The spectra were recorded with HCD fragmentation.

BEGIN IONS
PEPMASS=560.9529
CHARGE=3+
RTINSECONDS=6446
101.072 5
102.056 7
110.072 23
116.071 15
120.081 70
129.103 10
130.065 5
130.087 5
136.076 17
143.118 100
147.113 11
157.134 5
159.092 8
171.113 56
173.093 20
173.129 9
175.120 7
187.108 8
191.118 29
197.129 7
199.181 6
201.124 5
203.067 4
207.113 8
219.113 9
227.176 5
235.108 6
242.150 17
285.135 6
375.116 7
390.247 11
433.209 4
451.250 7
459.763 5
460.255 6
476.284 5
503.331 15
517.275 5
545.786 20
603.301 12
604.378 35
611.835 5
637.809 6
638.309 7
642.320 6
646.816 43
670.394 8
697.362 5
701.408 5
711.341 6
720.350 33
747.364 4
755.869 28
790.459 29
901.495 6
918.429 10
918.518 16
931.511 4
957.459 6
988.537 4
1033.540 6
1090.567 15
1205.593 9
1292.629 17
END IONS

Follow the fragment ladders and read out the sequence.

The precursor, m/z 560.9529 with charge state 3+, has neutral mass 1679.837 Da.

Starting from water plus a proton (19.018), the y series reads from the C-terminus:
y1 147.113: +128.095 = K
y3 390.247: +243.134 = a gap that could be D + K, or R + S
y4 503.331: +113.084 = L/I
y5 604.378: +101.047 = T
y6 790.459: +186.081 = W
y7 918.518: +128.059 = Q
y8 1033.540: +115.022 = D
y9 1090.567: +57.027 = G
y10 1205.593: +115.026 = D
y11 1292.629: +87.036 = S
Step from the last y ion to MH+: 388.22 = residues not identified by this step

Beginning at a proton (1.007), read the b ions from the N-terminus:
b2 171.113: +170.106 = a gap that could be A + V, or G + L/I
b3 242.150: +71.037 = A

Joining the ladders at b 242.150 and y 1292.629: 147.07 = F

What the steps support is [gap 170.106]AFSDGDQWTL[gap 243.134]K; they leave the rest open. L = Leu or Ile.

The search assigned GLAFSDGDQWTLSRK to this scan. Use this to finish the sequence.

The gap of 170.106 is GL, calculated 170.106.
The gap of 243.134 is SR, calculated 243.133.
Peptide mass: 1679.827 Da (calculated).

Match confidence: 99%
Fragment annotation:
101.07 immonium Q
120.08 immonium F
129.10 y1-H2O
130.09 y1-NH3
143.12 a2
147.11 y1
159.09 immonium W
171.11 b2
173.13 internal LS-CO
191.12 internal AF-CO
201.12 internal LS
203.07 internal SD
207.11 internal FS-CO
219.11 internal AF
235.11 internal FS
242.15 b3
375.12 internal SDGD
390.25 y3
451.25 y7-NH3²⁺
459.76 y7²⁺
503.33 y4
517.28 y8²⁺
545.79 y9²⁺
603.30 y10²⁺
604.38 y5
637.81 y11-H2O²⁺
638.31 y11-NH3²⁺
646.82 y11²⁺
711.34 y12-H2O²⁺
720.35 y12²⁺
755.87 y13²⁺
790.46 y6
901.50 y7-NH3
918.52 y7
1033.54 y8
1090.57 y9
1205.59 y10
1292.63 y11